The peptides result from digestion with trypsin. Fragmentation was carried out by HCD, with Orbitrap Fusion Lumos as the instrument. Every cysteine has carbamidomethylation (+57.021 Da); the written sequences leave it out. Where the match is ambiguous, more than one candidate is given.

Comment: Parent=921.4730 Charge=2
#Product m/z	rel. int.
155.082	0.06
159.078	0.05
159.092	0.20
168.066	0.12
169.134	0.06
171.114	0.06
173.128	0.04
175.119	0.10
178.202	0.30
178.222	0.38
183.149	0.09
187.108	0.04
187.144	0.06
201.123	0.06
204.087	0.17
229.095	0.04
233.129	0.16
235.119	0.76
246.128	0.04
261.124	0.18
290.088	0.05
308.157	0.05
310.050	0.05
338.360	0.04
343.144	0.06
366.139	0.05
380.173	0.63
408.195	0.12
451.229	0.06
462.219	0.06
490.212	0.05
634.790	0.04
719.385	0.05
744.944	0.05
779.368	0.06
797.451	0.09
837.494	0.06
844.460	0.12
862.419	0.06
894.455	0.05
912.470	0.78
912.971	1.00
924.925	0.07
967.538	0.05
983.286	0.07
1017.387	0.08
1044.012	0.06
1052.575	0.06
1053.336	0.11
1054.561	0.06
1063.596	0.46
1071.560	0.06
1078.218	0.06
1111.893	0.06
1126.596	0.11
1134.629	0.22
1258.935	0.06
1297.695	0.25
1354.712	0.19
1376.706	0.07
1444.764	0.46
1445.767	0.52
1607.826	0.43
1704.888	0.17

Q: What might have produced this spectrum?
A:
1) HPYFYAPELLFFAAR (prob. 99%)

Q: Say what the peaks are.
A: 175.119 = y1, 233.129 = internal PY-CO, 235.119 = b2, 261.124 = internal PY, 380.173 = b3-H2O, 408.195 = internal PYF, 837.494 = y7, 912.470 = parent-H2O²⁺, 912.971 = parent-H2O²⁺+i, 1063.596 = y9, 1134.629 = y10, 1297.695 = y11, 1444.764 = y12, 1445.767 = y12+i, 1607.826 = y13, 1704.888 = y14

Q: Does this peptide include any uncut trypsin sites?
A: No missed sites.

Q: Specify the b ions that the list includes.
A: b2.